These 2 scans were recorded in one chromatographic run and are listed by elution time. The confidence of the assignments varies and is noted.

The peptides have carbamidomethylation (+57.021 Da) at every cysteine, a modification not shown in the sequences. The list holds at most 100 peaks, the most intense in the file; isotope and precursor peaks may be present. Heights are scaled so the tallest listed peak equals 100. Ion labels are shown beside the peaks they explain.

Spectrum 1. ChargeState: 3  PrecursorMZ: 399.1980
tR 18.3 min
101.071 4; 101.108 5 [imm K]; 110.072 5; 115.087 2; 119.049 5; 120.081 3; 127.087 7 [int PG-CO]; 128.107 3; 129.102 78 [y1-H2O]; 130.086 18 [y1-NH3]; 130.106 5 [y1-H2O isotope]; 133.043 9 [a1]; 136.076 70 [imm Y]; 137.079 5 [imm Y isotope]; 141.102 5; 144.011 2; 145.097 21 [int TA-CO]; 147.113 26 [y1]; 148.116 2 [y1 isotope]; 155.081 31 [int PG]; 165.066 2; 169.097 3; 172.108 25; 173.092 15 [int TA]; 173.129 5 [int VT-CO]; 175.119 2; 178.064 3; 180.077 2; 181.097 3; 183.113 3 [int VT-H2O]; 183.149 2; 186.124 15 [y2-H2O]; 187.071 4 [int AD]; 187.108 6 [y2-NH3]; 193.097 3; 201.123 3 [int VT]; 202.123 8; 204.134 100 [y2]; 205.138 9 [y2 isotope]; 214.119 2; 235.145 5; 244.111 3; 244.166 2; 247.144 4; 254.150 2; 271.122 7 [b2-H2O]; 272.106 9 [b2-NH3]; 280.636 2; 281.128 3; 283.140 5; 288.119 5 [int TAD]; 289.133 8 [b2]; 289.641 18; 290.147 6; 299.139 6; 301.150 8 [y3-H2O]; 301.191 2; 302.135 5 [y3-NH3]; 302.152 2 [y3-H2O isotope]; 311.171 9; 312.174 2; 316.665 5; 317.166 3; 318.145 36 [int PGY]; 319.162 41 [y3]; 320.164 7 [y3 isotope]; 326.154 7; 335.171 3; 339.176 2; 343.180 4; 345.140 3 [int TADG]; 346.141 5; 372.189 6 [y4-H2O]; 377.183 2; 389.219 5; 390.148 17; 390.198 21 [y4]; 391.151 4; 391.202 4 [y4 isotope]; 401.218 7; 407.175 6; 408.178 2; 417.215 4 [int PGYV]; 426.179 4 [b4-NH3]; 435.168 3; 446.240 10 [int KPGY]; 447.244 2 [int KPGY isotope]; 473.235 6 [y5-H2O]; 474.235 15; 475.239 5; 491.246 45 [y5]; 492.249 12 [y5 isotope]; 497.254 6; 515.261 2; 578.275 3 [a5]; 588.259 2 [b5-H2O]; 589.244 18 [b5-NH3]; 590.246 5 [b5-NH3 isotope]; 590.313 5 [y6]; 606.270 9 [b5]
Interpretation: CKPGYVTADGK, 0.99
Modifications: only the fixed ones
Precursor neutral mass: 1194.572 Da
Order taken from the database: C1-K2, P3-Y5

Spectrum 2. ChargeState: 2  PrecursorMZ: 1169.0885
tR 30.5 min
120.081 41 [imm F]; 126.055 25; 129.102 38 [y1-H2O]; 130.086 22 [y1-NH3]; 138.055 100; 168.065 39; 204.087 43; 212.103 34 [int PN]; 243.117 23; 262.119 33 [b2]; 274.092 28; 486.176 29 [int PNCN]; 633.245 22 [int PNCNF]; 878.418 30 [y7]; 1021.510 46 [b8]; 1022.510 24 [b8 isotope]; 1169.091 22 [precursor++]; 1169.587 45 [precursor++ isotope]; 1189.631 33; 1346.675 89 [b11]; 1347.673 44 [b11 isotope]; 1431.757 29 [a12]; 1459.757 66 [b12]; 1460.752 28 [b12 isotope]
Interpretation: FNVFREVEPVELPNCNFVK, 0.60; alternatively something unlisted, 0.40
Precursor neutral mass: 2336.162 Da

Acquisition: Derived from Equus caballus. Protein digestion was performed with trypsin. MS used: Q Exactive.